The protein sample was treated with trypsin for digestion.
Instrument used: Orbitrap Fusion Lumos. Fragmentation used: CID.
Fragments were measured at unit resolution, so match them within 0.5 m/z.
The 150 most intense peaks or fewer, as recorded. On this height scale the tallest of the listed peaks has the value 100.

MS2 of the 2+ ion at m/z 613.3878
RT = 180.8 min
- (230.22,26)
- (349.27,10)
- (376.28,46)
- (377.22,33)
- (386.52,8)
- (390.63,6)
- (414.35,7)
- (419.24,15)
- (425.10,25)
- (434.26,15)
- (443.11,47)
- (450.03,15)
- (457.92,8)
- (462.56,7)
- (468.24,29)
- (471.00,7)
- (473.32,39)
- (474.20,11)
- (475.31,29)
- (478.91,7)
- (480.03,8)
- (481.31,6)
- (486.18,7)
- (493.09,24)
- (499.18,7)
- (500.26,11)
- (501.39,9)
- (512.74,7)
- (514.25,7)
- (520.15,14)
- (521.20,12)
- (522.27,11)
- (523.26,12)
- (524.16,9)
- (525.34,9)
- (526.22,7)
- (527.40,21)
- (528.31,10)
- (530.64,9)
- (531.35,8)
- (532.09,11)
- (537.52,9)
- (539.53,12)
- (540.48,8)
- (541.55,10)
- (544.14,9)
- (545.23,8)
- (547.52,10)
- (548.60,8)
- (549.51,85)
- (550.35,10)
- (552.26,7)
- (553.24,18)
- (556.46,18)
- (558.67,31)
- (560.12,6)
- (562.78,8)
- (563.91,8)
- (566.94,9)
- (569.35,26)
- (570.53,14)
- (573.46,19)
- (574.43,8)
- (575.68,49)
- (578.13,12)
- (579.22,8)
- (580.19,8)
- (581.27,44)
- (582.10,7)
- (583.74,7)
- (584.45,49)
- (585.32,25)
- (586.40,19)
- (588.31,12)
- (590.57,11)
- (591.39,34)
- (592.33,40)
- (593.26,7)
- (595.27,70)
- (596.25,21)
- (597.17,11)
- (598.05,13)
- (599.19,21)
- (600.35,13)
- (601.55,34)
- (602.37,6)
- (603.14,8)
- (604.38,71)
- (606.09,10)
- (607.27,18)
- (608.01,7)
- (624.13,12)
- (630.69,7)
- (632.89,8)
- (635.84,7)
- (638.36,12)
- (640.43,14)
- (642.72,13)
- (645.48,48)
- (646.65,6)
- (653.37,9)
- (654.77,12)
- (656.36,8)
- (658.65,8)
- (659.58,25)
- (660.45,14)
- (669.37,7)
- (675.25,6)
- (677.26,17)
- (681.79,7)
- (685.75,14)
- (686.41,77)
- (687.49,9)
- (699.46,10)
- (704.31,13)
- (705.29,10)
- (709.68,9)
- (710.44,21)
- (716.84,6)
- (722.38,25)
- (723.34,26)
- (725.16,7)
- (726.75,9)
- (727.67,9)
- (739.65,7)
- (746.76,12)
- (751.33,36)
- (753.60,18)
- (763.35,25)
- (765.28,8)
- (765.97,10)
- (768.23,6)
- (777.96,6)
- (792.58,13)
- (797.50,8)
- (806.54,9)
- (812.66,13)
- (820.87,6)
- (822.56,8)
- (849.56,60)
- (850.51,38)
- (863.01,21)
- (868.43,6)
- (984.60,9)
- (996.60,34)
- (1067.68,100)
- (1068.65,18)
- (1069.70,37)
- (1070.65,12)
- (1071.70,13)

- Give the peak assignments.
  376.28 y1 +K(+229.16), 475.31 y2 +V, 645.48 y4 +GL, 792.58 y5 +F, 849.56 y6 +G, 434.26 b2 +(+229.16)-FG, 581.27 b3 +F, 638.36 b4 +G, 751.33 b5 +L, 349.27 a1, 553.24 a3, 604.38 prec-H2O^2, 582.10 b3 M+1, 646.65 y4 M+1

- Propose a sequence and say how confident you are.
  (+229.16)-FGFGLVK(+229.16)
Estimated probability: 99%

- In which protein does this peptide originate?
  Non-selective voltage-gated ion channel VDAC2 (Vdac2, P81155), residues 34 to 40.

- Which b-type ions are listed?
  b2, b3, b4 and b5.